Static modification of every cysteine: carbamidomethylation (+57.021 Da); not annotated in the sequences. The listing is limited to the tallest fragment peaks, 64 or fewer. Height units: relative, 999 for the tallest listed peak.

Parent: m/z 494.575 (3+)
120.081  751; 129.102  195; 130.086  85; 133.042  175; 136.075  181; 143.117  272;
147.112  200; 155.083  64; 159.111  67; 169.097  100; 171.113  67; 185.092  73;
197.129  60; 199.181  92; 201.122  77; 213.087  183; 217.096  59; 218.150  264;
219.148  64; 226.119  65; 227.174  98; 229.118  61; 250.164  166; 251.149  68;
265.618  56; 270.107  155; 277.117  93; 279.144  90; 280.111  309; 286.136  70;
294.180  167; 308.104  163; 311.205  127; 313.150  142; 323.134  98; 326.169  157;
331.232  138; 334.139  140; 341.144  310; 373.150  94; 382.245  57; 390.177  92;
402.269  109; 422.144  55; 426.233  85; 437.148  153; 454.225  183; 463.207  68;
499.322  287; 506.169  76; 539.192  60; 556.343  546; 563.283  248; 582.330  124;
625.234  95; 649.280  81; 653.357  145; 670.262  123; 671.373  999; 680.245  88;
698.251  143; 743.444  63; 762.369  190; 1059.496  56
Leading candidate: CFEGFGIDGPAIAK [confident]
Calculated monoisotopic mass: 1480.7021 Da | Cleavages seen: 10 of 13 | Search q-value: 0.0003 | Protein match: Complement factor H (CFH, P08603) | Residues: 959-972 | Protein's organism: Homo sapiens | Measured neutral mass: 1480.703 Da | Stretches of unproven order: C1-F2, G4-G6
Fragment matches: 147.11 is y1; 218.15 is y2; 331.23 is y3; 402.27 is y4; 499.32 is y5; 250.16 is y5(2+); 556.34 is y6; 671.37 is y7; 308.10 is b2; 437.15 is b3; 698.25 is b6; 129.10 is y1-H2O; 130.09 is y1-NH3; 201.12 is y2-NH3; 653.36 is y7-H2O; 680.25 is b6-H2O; 133.04 is a1; 280.11 is a2; 670.26 is a6; 143.12 is int GI-CO; 169.10 is int PA; 171.11 is int GI; 226.12 is int GPA; 229.12 is int ID; 270.11 is int DGP; 277.12 is int FE; 286.14 is int GID; 334.14 is int FEG; 341.14 is int DGPA; 120.08 is imm F

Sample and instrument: The sample material stems from Homo sapiens. Sample conditions: material: L-PRF conditioned medium; extract: conditioned medium, 3 kDa ultrafiltration. The digesting enzyme was trypsin. Instrument and fragmentation method: LTQ Orbitrap Elite, HCD.